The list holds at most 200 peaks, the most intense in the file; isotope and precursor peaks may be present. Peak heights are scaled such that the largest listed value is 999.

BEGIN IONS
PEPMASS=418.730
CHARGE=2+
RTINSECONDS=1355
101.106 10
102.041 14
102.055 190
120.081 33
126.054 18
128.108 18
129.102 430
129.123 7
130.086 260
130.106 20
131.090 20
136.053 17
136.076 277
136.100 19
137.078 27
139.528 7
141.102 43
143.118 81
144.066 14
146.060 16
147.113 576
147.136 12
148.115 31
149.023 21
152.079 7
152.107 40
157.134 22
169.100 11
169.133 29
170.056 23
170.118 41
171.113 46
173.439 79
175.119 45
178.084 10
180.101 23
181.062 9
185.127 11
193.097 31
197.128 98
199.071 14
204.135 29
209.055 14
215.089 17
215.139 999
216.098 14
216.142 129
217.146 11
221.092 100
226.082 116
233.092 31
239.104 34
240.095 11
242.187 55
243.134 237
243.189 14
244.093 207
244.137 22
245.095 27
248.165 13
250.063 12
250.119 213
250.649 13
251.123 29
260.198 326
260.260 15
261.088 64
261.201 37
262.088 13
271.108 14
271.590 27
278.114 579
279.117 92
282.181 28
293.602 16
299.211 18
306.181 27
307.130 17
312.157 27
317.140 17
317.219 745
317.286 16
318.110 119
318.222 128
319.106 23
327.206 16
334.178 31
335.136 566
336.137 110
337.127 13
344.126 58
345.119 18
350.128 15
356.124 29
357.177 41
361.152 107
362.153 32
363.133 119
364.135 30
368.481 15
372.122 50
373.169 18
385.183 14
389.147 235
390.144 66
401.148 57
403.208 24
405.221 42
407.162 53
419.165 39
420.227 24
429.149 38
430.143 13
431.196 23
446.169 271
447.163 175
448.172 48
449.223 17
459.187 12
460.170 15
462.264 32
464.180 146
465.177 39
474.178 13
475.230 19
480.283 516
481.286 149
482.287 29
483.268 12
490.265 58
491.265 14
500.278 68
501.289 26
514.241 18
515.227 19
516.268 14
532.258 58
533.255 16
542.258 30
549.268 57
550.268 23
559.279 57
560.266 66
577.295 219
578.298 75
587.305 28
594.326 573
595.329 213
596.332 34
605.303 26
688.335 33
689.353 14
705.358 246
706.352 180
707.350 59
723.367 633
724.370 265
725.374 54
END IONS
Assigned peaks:
imm. K: 101.106
imm. E: 102.055
y1-H2O: 129.102
y1-NH3: 130.086
y1-H2O M+1: 130.106
y1-NH3 M+1: 131.090
imm. Y: 136.076
imm. Y M+1: 137.078
internal GL-CO: 143.118
y1: 147.113
y1 M+1: 148.115
internal GL: 171.113
internal YG-CO: 193.097
a2: 215.139
internal EN-CO: 216.098
a2 M+1: 216.142
a2 M+2: 217.146
internal YG: 221.092
internal EN-H2O: 226.082
y2-H2O: 242.187
b2: 243.134
y2-H2O M+1: 243.189
internal EN: 244.093
b2 M+1: 244.137
internal EN M+1: 245.095
internal NY-CO: 250.119
internal NY-CO M+1: 251.123
y2: 260.198
y2 M+1: 261.201
internal NY: 278.114
internal NY M+1: 279.117
y3: 317.219
y3 M+1: 318.222
internal YGL: 334.178
internal NYG: 335.136
internal NYG M+1: 336.137
b3: 357.177
internal ENYG: 464.180
y4: 480.283
y4 M+1: 481.286
y4 M+2: 482.287
y5-NH3: 577.295
y5-NH3 M+1: 578.298
y5: 594.326
y5 M+1: 595.329
y5 M+2: 596.332
y6-H2O: 705.358
y6: 723.367
y6 M+1: 724.370
y6 M+2: 725.374
Top candidate: LENYGLK
P(correct): 99%
Modified residues: none
Formula: C38H61N9O12
Monoisotopic mass: 835.4440 Da
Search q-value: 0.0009
Protein match: Metallo-beta-lactamase domain protein (fprA, D5RFV7)
Precursor neutral mass: 835.445 Da
Stretches of unproven order: none

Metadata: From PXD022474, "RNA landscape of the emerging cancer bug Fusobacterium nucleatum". The sample under study is from Fusobacterium nucleatum subsp. nucleatum ATCC 23726. Experimental condition: strain: ATCC 23726. Digestion of the proteins employed trypsin. The mass spectrometer used was Orbitrap Fusion, with HCD as the fragmentation method.